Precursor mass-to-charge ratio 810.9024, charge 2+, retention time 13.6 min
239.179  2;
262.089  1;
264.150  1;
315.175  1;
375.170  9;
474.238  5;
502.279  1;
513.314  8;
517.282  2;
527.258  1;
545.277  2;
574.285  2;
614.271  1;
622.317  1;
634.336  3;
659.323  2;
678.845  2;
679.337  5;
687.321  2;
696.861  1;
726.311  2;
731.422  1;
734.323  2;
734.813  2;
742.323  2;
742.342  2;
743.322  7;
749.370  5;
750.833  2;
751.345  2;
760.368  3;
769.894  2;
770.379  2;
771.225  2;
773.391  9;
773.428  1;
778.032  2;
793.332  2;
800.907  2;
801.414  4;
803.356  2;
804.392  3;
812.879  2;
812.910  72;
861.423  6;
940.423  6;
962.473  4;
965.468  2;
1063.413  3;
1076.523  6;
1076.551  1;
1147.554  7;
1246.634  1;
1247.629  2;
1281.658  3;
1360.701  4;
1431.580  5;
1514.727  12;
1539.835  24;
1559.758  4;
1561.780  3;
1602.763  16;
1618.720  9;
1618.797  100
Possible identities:
- TC(+57.02)LVANTSNM(+15.99)PVAAR	90%
Modified residues: carbamidomethylation on C2 and oxidation on M10 | Formula: C65H113N21O23S2 | Theoretical neutral mass: 1619.7760 Da | Intensity explained: 15% | Cleavages seen: 7 of 14 | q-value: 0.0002 | Order taken from the database: T1-C2, S8-M10, P11-R15
Peak annotations:
y5: 513.314
y8: 861.423
y9: 962.473
y10: 1076.523
y11: 1147.554
y11²⁺: 574.285
y12: 1246.634
b2: 262.089
b3: 375.170
b4: 474.238
b5: 545.277
b6: 659.323
b7: 760.368
b5-H2O: 527.258
a5: 517.282
y12 iso1: 1247.629

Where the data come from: The peptides result from digestion with trypsin. These spectra were measured on timsTOF Pro.